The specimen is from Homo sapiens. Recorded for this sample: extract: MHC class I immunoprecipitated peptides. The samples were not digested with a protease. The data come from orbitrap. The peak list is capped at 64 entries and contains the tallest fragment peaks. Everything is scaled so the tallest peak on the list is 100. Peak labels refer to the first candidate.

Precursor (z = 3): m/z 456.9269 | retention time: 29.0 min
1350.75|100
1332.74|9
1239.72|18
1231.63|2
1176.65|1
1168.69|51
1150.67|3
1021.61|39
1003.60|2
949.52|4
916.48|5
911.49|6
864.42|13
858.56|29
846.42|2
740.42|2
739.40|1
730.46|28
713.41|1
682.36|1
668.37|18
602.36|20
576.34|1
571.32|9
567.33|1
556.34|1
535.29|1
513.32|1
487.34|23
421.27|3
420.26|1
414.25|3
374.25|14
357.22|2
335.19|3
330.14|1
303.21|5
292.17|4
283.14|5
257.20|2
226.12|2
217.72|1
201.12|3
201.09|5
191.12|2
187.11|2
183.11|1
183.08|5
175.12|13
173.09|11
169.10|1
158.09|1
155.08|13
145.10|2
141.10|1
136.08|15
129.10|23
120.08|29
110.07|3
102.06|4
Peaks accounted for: y9+ (1168.69), y8+ (1021.61), y7+ (858.56), immonium F (120.08), y6+ (730.46), y4+ (487.34), y5+ (602.36), y10+ (1239.72), immonium Y (136.08), y3+ (374.25), y1+ (175.12), b7-H2O+ (864.42), a2+ (173.09), y2+ (303.21), b2-H2O+ (183.08), b2+ (201.09), a1+ (102.06), internal YK (292.17), y9-H2O+ (1150.67), y7-NH3++ (421.27), internal KK (257.20), y8-H2O+ (1003.60), internal FYKK (567.33), y9-NH3++ (576.34), internal YKKD (535.29), b3-H2O+ (330.14), y1-NH3+ (158.09), b10-H2O+ (1176.65), internal YKK (420.26)
Best candidate: EAFYKKDLAKR
Estimated confidence: firm, 99%
Other possibilities: none
Monoisotopic mass: 1367.7561 Da
Mass error: +2.0 ppm
Intensity explained: 60%
Cleavages seen: 10 of 10